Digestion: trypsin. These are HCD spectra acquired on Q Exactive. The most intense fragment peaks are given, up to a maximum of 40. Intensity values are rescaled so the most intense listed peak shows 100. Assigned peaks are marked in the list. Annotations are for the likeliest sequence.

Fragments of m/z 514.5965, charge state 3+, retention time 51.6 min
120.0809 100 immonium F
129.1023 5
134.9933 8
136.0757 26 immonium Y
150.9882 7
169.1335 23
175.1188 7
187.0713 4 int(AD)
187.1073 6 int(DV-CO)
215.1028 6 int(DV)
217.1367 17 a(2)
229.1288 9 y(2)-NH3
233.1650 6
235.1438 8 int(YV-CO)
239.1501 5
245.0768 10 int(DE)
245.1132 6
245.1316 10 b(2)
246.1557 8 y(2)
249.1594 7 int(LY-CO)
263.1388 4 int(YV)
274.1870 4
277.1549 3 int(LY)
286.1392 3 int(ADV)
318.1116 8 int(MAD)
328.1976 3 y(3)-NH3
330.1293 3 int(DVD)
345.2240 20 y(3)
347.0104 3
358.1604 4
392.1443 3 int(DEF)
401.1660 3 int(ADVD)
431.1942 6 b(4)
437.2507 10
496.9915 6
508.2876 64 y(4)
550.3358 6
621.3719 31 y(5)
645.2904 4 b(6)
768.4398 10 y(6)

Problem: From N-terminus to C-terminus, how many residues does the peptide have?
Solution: Residues: 13.

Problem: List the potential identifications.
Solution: LMADVDEFLYVRA
ID confidence: 0.99

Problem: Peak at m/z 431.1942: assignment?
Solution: At m/z 431.1942 the ion is b(4), which denotes the first 4 residues (LMAD), charge 1+.

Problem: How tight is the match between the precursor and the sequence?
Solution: Error +5.3 ppm vs. calculated m/z 514.5938.

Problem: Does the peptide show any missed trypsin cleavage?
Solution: The missed-cleavage count is 1, with no cut after R12.